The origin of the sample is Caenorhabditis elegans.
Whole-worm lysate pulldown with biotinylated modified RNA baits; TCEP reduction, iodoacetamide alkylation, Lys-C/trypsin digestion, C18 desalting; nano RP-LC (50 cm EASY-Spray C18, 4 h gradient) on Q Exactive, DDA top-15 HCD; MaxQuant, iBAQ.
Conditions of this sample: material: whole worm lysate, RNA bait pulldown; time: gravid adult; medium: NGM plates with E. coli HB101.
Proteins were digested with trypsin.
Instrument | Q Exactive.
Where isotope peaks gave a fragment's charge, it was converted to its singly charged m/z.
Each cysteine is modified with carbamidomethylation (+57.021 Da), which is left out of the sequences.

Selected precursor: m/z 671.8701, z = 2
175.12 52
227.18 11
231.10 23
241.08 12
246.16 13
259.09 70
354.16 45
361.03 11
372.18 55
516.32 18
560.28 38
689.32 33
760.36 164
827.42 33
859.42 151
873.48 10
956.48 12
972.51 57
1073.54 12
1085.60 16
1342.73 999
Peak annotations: 175.12 = y1 | 372.18 = y6-NH3(2+) | 516.32 = y4 | 827.42 = b7 | 873.48 = y7 | 956.48 = b8 | 1073.54 = y9 | 1342.73 = precursor
Proposed peptide: LRAELEDEIVR, probability 90%
Chemical formula: C57H99N17O20
Calculated monoisotopic mass: 1341.7252 Da
Error: +0.3 ppm
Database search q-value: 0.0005
Taxon: Caenorhabditis elegans
Measured neutral mass: 1341.726 Da